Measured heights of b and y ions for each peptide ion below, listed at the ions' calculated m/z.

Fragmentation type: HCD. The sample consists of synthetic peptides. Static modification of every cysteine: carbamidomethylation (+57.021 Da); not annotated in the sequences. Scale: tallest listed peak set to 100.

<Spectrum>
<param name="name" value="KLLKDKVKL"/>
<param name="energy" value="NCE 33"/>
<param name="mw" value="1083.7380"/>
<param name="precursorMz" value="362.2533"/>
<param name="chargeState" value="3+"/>
<peaks>
<Peak mz="132.102" intensity="43" label="y1"/>
<Peak mz="242.186" intensity="33" label="b2"/>
<Peak mz="260.197" intensity="76" label="y2"/>
<Peak mz="301.697" intensity="5" label="y5(2+)"/>
<Peak mz="355.270" intensity="10" label="b3"/>
<Peak mz="359.265" intensity="24" label="y3"/>
<Peak mz="365.745" intensity="33" label="y6(2+)"/>
<Peak mz="413.281" intensity="24" label="b7(2+)"/>
<Peak mz="422.287" intensity="43" label="y7(2+)"/>
<Peak mz="478.829" intensity="29" label="y8(2+)"/>
<Peak mz="487.360" intensity="19" label="y4"/>
<Peak mz="598.392" intensity="14" label="b5"/>
<Peak mz="602.387" intensity="52" label="y5"/>
<Peak mz="730.482" intensity="100" label="y6"/>
<Peak mz="825.556" intensity="10" label="b7"/>
<Peak mz="843.566" intensity="38" label="y7"/>
</peaks>
</Spectrum>

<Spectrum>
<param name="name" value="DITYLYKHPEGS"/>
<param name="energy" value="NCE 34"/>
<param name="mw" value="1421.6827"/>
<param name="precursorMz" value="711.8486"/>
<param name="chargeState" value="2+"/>
<peaks>
<Peak mz="106.050" intensity="5" label="y1"/>
<Peak mz="163.071" intensity="2" label="y2"/>
<Peak mz="229.118" intensity="95" label="b2"/>
<Peak mz="292.114" intensity="5" label="y3"/>
<Peak mz="330.166" intensity="75" label="b3"/>
<Peak mz="389.167" intensity="100" label="y4"/>
<Peak mz="409.196" intensity="3" label="y7(2+)"/>
<Peak mz="465.738" intensity="11" label="y8(2+)"/>
<Peak mz="493.229" intensity="18" label="b4"/>
<Peak mz="517.769" intensity="1" label="b8(2+)"/>
<Peak mz="526.226" intensity="55" label="y5"/>
<Peak mz="547.269" intensity="16" label="y9(2+)"/>
<Peak mz="566.295" intensity="1" label="b9(2+)"/>
<Peak mz="597.793" intensity="27" label="y10(2+)"/>
<Peak mz="606.313" intensity="9" label="b5"/>
<Peak mz="630.817" intensity="8" label="b10(2+)"/>
<Peak mz="654.321" intensity="32" label="y6"/>
<Peak mz="659.327" intensity="7" label="b11(2+)"/>
<Peak mz="817.384" intensity="59" label="y7"/>
<Peak mz="930.468" intensity="45" label="y8"/>
<Peak mz="1034.531" intensity="2" label="b8"/>
<Peak mz="1093.531" intensity="18" label="y9"/>
<Peak mz="1194.579" intensity="16" label="y10"/>
</peaks>
</Spectrum>

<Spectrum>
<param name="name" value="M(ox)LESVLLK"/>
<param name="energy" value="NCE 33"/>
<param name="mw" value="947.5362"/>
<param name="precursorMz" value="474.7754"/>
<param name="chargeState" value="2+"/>
<peaks>
<Peak mz="147.113" intensity="80" label="y1"/>
<Peak mz="260.197" intensity="59" label="y2"/>
<Peak mz="261.127" intensity="33" label="b2"/>
<Peak mz="373.281" intensity="36" label="y3"/>
<Peak mz="390.169" intensity="18" label="b3"/>
<Peak mz="472.349" intensity="11" label="y4"/>
<Peak mz="477.201" intensity="2" label="b4"/>
<Peak mz="559.381" intensity="54" label="y5"/>
<Peak mz="576.270" intensity="3" label="b5"/>
<Peak mz="688.424" intensity="100" label="y6"/>
<Peak mz="801.508" intensity="31" label="y7"/>
</peaks>
</Spectrum>

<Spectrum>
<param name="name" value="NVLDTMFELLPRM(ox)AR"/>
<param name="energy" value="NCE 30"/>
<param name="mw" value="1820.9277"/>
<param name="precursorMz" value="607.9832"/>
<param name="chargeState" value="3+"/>
<peaks>
<Peak mz="175.119" intensity="2" label="y1"/>
<Peak mz="214.119" intensity="25" label="b2"/>
<Peak mz="327.203" intensity="5" label="b3"/>
<Peak mz="436.760" intensity="2" label="y7(2+)"/>
<Peak mz="574.816" intensity="6" label="y9(2+)"/>
<Peak mz="640.336" intensity="6" label="y10(2+)"/>
<Peak mz="690.860" intensity="22" label="y11(2+)"/>
<Peak mz="748.373" intensity="40" label="y12(2+)"/>
<Peak mz="804.915" intensity="100" label="y13(2+)"/>
<Peak mz="854.450" intensity="1" label="y14(2+)"/>
</peaks>
</Spectrum>

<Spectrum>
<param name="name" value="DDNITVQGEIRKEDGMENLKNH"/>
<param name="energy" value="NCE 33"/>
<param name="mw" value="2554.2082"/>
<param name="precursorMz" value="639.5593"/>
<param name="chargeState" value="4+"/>
<peaks>
<Peak mz="156.077" intensity="100" label="y1"/>
<Peak mz="231.061" intensity="52" label="b2"/>
<Peak mz="270.120" intensity="38" label="y2"/>
<Peak mz="313.174" intensity="2" label="y5(2+)"/>
<Peak mz="345.104" intensity="72" label="b3"/>
<Peak mz="377.696" intensity="2" label="y6(2+)"/>
<Peak mz="398.215" intensity="12" label="y3"/>
<Peak mz="443.216" intensity="2" label="y7(2+)"/>
<Peak mz="458.188" intensity="9" label="b4"/>
<Peak mz="471.727" intensity="7" label="y8(2+)"/>
<Peak mz="511.299" intensity="6" label="y4"/>
<Peak mz="528.603" intensity="4" label="y13(3+)"/>
<Peak mz="559.236" intensity="4" label="b5"/>
<Peak mz="590.625" intensity="15" label="y15(3+)"/>
<Peak mz="621.310" intensity="3" label="b11(2+)"/>
<Peak mz="625.342" intensity="7" label="y5"/>
<Peak mz="633.311" intensity="31" label="y16(3+)"/>
<Peak mz="657.809" intensity="1" label="y11(2+)"/>
<Peak mz="666.334" intensity="22" label="y17(3+)"/>
<Peak mz="700.016" intensity="36" label="y18(3+)"/>
<Peak mz="735.860" intensity="3" label="y12(2+)"/>
<Peak mz="737.711" intensity="6" label="y19(3+)"/>
<Peak mz="754.384" intensity="5" label="y6"/>
<Peak mz="792.402" intensity="6" label="y13(2+)"/>
<Peak mz="856.923" intensity="2" label="y14(2+)"/>
<Peak mz="885.425" intensity="25" label="y7"/>
<Peak mz="942.446" intensity="11" label="y8"/>
<Peak mz="949.463" intensity="25" label="y16(2+)"/>
<Peak mz="998.997" intensity="4" label="y17(2+)"/>
<Peak mz="1049.521" intensity="6" label="y18(2+)"/>
<Peak mz="1057.473" intensity="2" label="y9"/>
</peaks>
</Spectrum>

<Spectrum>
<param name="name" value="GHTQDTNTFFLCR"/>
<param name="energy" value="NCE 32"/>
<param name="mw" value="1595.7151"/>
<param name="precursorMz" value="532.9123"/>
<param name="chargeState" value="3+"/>
<peaks>
<Peak mz="175.119" intensity="11" label="y1"/>
<Peak mz="195.088" intensity="17" label="b2"/>
<Peak mz="224.620" intensity="2" label="y3(2+)"/>
<Peak mz="270.114" intensity="2" label="b5(2+)"/>
<Peak mz="296.135" intensity="7" label="b3"/>
<Peak mz="298.155" intensity="3" label="y4(2+)"/>
<Peak mz="320.638" intensity="2" label="b6(2+)"/>
<Peak mz="335.150" intensity="19" label="y2"/>
<Peak mz="424.194" intensity="4" label="b4"/>
<Peak mz="428.183" intensity="7" label="b8(2+)"/>
<Peak mz="448.234" intensity="45" label="y3"/>
<Peak mz="539.221" intensity="8" label="b5"/>
<Peak mz="595.302" intensity="100" label="y4"/>
<Peak mz="640.269" intensity="7" label="b6"/>
<Peak mz="742.370" intensity="35" label="y5"/>
<Peak mz="754.311" intensity="13" label="b7"/>
<Peak mz="843.418" intensity="12" label="y6"/>
<Peak mz="855.359" intensity="9" label="b8"/>
<Peak mz="957.461" intensity="3" label="y7"/>
<Peak mz="1002.428" intensity="2" label="b9"/>
</peaks>
</Spectrum>

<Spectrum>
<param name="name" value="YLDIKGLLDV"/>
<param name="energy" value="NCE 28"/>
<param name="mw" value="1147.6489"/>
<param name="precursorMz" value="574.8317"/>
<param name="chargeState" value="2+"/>
<peaks>
<Peak mz="118.086" intensity="16" label="y1"/>
<Peak mz="233.113" intensity="40" label="y2"/>
<Peak mz="277.155" intensity="35" label="b2"/>
<Peak mz="346.197" intensity="4" label="y3"/>
<Peak mz="392.182" intensity="23" label="b3"/>
<Peak mz="493.300" intensity="1" label="y9(2+)"/>
<Peak mz="505.266" intensity="5" label="b4"/>
<Peak mz="516.303" intensity="9" label="y5"/>
<Peak mz="633.361" intensity="2" label="b5"/>
<Peak mz="644.398" intensity="34" label="y6"/>
<Peak mz="690.382" intensity="3" label="b6"/>
<Peak mz="757.482" intensity="16" label="y7"/>
<Peak mz="803.466" intensity="16" label="b7"/>
<Peak mz="872.509" intensity="100" label="y8"/>
<Peak mz="916.550" intensity="22" label="b8"/>
<Peak mz="985.593" intensity="18" label="y9"/>
<Peak mz="1031.577" intensity="24" label="b9"/>
</peaks>
</Spectrum>

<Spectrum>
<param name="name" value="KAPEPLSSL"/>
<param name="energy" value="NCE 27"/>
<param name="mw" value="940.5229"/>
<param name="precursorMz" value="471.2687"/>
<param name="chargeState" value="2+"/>
<peaks>
<Peak mz="132.102" intensity="62" label="y1"/>
<Peak mz="200.139" intensity="12" label="b2"/>
<Peak mz="219.134" intensity="100" label="y2"/>
<Peak mz="262.147" intensity="10" label="b5(2+)"/>
<Peak mz="297.192" intensity="1" label="b3"/>
<Peak mz="306.166" intensity="27" label="y3"/>
<Peak mz="318.689" intensity="9" label="b6(2+)"/>
<Peak mz="362.205" intensity="7" label="b7(2+)"/>
<Peak mz="405.721" intensity="3" label="b8(2+)"/>
<Peak mz="419.250" intensity="2" label="y4"/>
<Peak mz="426.235" intensity="52" label="b4"/>
<Peak mz="516.303" intensity="52" label="y5"/>
<Peak mz="523.287" intensity="22" label="b5"/>
<Peak mz="636.372" intensity="80" label="b6"/>
<Peak mz="645.345" intensity="2" label="y6"/>
<Peak mz="723.404" intensity="86" label="b7"/>
<Peak mz="742.398" intensity="13" label="y7"/>
<Peak mz="810.436" intensity="76" label="b8"/>
<Peak mz="813.435" intensity="2" label="y8"/>
</peaks>
</Spectrum>

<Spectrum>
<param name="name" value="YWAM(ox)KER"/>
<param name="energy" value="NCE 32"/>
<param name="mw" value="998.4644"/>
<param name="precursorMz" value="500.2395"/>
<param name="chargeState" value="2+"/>
<peaks>
<Peak mz="175.119" intensity="17" label="y1"/>
<Peak mz="290.150" intensity="2" label="y4(2+)"/>
<Peak mz="304.162" intensity="5" label="y2"/>
<Peak mz="325.668" intensity="9" label="y5(2+)"/>
<Peak mz="350.150" intensity="29" label="b2"/>
<Peak mz="418.708" intensity="39" label="y6(2+)"/>
<Peak mz="421.187" intensity="7" label="b3"/>
<Peak mz="432.257" intensity="10" label="y3"/>
<Peak mz="579.292" intensity="15" label="y4"/>
<Peak mz="650.329" intensity="100" label="y5"/>
<Peak mz="825.360" intensity="1" label="b6"/>
<Peak mz="836.408" intensity="13" label="y6"/>
</peaks>
</Spectrum>

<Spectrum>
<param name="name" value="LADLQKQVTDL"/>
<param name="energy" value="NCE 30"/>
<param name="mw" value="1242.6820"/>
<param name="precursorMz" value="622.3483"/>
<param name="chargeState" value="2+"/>
<peaks>
<Peak mz="132.102" intensity="27" label="y1"/>
<Peak mz="185.128" intensity="65" label="b2"/>
<Peak mz="247.129" intensity="76" label="y2"/>
<Peak mz="300.155" intensity="100" label="b3"/>
<Peak mz="348.177" intensity="26" label="y3"/>
<Peak mz="399.229" intensity="12" label="b7(2+)"/>
<Peak mz="413.239" intensity="15" label="b4"/>
<Peak mz="447.245" intensity="5" label="y4"/>
<Peak mz="448.764" intensity="6" label="b8(2+)"/>
<Peak mz="499.287" intensity="10" label="b9(2+)"/>
<Peak mz="541.298" intensity="20" label="b5"/>
<Peak mz="556.801" intensity="17" label="b10(2+)"/>
<Peak mz="575.304" intensity="6" label="y5"/>
<Peak mz="669.393" intensity="11" label="b6"/>
<Peak mz="703.398" intensity="37" label="y6"/>
<Peak mz="797.452" intensity="42" label="b7"/>
<Peak mz="831.457" intensity="27" label="y7"/>
<Peak mz="896.520" intensity="42" label="b8"/>
<Peak mz="944.541" intensity="12" label="y8"/>
<Peak mz="997.568" intensity="18" label="b9"/>
<Peak mz="1059.568" intensity="32" label="y9"/>
<Peak mz="1112.595" intensity="16" label="b10"/>
<Peak mz="1130.605" intensity="14" label="y10"/>
</peaks>
</Spectrum>

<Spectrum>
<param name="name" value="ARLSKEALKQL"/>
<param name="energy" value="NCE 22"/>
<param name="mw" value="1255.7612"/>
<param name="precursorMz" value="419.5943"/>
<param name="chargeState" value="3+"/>
<peaks>
<Peak mz="132.102" intensity="27" label="y1"/>
<Peak mz="228.146" intensity="2" label="b2"/>
<Peak mz="260.160" intensity="15" label="y2"/>
<Peak mz="278.682" intensity="9" label="b5(2+)"/>
<Peak mz="341.230" intensity="5" label="b3"/>
<Peak mz="343.203" intensity="58" label="b6(2+)"/>
<Peak mz="351.213" intensity="9" label="y6(2+)"/>
<Peak mz="378.722" intensity="21" label="b7(2+)"/>
<Peak mz="388.255" intensity="20" label="y3"/>
<Peak mz="415.261" intensity="5" label="y7(2+)"/>
<Peak mz="428.262" intensity="26" label="b4"/>
<Peak mz="435.264" intensity="24" label="b8(2+)"/>
<Peak mz="499.311" intensity="100" label="b9(2+)"/>
<Peak mz="501.340" intensity="21" label="y4"/>
<Peak mz="556.357" intensity="55" label="b5"/>
<Peak mz="563.341" intensity="87" label="b10(2+)"/>
<Peak mz="685.399" intensity="6" label="b6"/>
<Peak mz="701.419" intensity="16" label="y6"/>
<Peak mz="869.520" intensity="6" label="b8"/>
</peaks>
</Spectrum>

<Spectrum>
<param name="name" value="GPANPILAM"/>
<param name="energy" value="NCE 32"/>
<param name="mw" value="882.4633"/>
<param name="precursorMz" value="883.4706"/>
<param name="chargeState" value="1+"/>
<peaks>
<Peak mz="150.058" intensity="5" label="y1"/>
<Peak mz="155.081" intensity="16" label="b2"/>
<Peak mz="221.095" intensity="6" label="y2"/>
<Peak mz="226.119" intensity="26" label="b3"/>
<Peak mz="334.180" intensity="18" label="y3"/>
<Peak mz="340.162" intensity="100" label="b4"/>
<Peak mz="437.214" intensity="30" label="b5"/>
<Peak mz="544.316" intensity="92" label="y5"/>
<Peak mz="550.298" intensity="69" label="b6"/>
<Peak mz="663.382" intensity="70" label="b7"/>
<Peak mz="734.420" intensity="41" label="b8"/>
</peaks>
</Spectrum>

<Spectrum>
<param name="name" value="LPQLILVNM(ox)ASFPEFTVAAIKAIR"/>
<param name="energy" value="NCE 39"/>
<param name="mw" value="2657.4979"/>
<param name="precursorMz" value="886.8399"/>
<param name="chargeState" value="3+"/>
<peaks>
<Peak mz="175.119" intensity="33" label="y1"/>
<Peak mz="211.144" intensity="18" label="b2"/>
<Peak mz="288.203" intensity="5" label="y2"/>
<Peak mz="336.232" intensity="3" label="y6(2+)"/>
<Peak mz="339.203" intensity="94" label="b3"/>
<Peak mz="359.240" intensity="15" label="y3"/>
<Peak mz="371.750" intensity="5" label="y7(2+)"/>
<Peak mz="452.287" intensity="81" label="b4"/>
<Peak mz="487.335" intensity="21" label="y4"/>
<Peak mz="545.343" intensity="4" label="y10(2+)"/>
<Peak mz="565.371" intensity="56" label="b5"/>
<Peak mz="600.419" intensity="19" label="y5"/>
<Peak mz="658.390" intensity="5" label="y12(2+)"/>
<Peak mz="671.456" intensity="33" label="y6"/>
<Peak mz="678.455" intensity="32" label="b6"/>
<Peak mz="742.493" intensity="68" label="y7"/>
<Peak mz="777.523" intensity="21" label="b7"/>
<Peak mz="841.562" intensity="32" label="y8"/>
<Peak mz="891.566" intensity="17" label="b8"/>
<Peak mz="942.609" intensity="46" label="y9"/>
<Peak mz="1047.574" intensity="4" label="y19(2+)"/>
<Peak mz="1089.678" intensity="40" label="y10"/>
<Peak mz="1109.639" intensity="3" label="b10"/>
<Peak mz="1218.720" intensity="23" label="y11"/>
<Peak mz="1315.773" intensity="100" label="y12"/>
<Peak mz="1462.842" intensity="11" label="y13"/>
<Peak mz="1549.874" intensity="12" label="y14"/>
<Peak mz="1620.911" intensity="4" label="y15"/>
<Peak mz="1817.951" intensity="3" label="b16"/>
</peaks>
</Spectrum>

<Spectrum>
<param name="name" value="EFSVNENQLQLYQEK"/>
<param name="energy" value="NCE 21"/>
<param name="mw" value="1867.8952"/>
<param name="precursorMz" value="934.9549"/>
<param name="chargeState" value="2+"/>
<peaks>
<Peak mz="147.113" intensity="14" label="y1"/>
<Peak mz="276.155" intensity="33" label="y2"/>
<Peak mz="277.118" intensity="12" label="b2"/>
<Peak mz="364.150" intensity="19" label="b3"/>
<Peak mz="404.214" intensity="86" label="y3"/>
<Peak mz="463.219" intensity="14" label="b4"/>
<Peak mz="567.277" intensity="95" label="y4"/>
<Peak mz="577.262" intensity="12" label="b5"/>
<Peak mz="680.361" intensity="83" label="y5"/>
<Peak mz="703.849" intensity="27" label="y11(2+)"/>
<Peak mz="706.304" intensity="15" label="b6"/>
<Peak mz="753.383" intensity="19" label="y12(2+)"/>
<Peak mz="796.899" intensity="59" label="y13(2+)"/>
<Peak mz="808.420" intensity="73" label="y6"/>
<Peak mz="820.347" intensity="6" label="b7"/>
<Peak mz="870.434" intensity="5" label="y14(2+)"/>
<Peak mz="921.504" intensity="53" label="y7"/>
<Peak mz="948.406" intensity="14" label="b8"/>
<Peak mz="1049.563" intensity="27" label="y8"/>
<Peak mz="1061.490" intensity="16" label="b9"/>
<Peak mz="1163.605" intensity="70" label="y9"/>
<Peak mz="1189.548" intensity="21" label="b10"/>
<Peak mz="1292.648" intensity="38" label="y10"/>
<Peak mz="1302.632" intensity="23" label="b11"/>
<Peak mz="1406.691" intensity="100" label="y11"/>
<Peak mz="1465.696" intensity="15" label="b12"/>
<Peak mz="1505.759" intensity="8" label="y12"/>
<Peak mz="1592.792" intensity="13" label="y13"/>
<Peak mz="1593.754" intensity="12" label="b13"/>
<Peak mz="1722.797" intensity="4" label="b14"/>
</peaks>
</Spectrum>